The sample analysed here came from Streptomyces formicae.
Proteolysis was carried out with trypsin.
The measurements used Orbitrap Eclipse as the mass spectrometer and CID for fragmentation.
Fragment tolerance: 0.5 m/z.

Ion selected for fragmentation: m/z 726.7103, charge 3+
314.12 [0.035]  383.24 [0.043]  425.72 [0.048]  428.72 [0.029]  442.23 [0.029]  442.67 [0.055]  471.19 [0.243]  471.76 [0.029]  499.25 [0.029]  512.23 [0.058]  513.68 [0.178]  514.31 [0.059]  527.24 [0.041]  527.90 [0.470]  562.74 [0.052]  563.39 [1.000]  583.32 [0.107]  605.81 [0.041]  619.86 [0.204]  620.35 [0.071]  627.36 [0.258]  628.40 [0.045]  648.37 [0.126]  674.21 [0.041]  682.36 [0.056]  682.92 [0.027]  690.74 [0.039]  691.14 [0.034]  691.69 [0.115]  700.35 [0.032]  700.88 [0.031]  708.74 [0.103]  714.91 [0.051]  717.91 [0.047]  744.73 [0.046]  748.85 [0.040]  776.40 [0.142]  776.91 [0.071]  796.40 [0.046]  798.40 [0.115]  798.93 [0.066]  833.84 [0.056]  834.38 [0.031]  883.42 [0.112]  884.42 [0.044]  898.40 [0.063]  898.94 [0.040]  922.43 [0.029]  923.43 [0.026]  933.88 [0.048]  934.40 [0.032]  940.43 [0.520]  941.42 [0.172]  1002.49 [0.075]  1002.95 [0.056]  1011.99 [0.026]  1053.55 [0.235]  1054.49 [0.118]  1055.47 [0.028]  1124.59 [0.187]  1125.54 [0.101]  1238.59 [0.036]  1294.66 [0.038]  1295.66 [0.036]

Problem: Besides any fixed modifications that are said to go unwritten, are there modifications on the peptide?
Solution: Yes. To report: a TMTpro tag on the N-terminus and carbamidomethylation on C5.

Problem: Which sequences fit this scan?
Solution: (tmtpro)-HANPC(cam)GIAIGSNVAEAHR
Certainty: confident, 99%

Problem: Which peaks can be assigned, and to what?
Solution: y3 383.24, b1 442.23, b6++ or y9++ 471.19, y4 512.23, y10++ 527.24, y11++ 562.74, y5 583.32, b3 627.36, b3 13C 628.40, y6 682.36, b11++ 691.69, b12++ 748.85, y15++ 776.40, y7 796.40, b13++ 798.40, y8 883.42, b15++ 898.40, y9-H2O 922.43, b16++ 933.88, y9 940.43, b17++ 1002.49, y10 1053.55, y11 1124.59, b9 1238.59, y13 1294.66

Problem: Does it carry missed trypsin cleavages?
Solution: Missed sites: 0.

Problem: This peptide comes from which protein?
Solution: Bifunctional purine biosynthesis protein PurH (purH, A0A291QEP5), residues 281 to 298.

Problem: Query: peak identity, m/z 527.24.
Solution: Peak at m/z 527.24, assigned y10++: the last 10 residues (IGSNVAEAHR), charge 2+.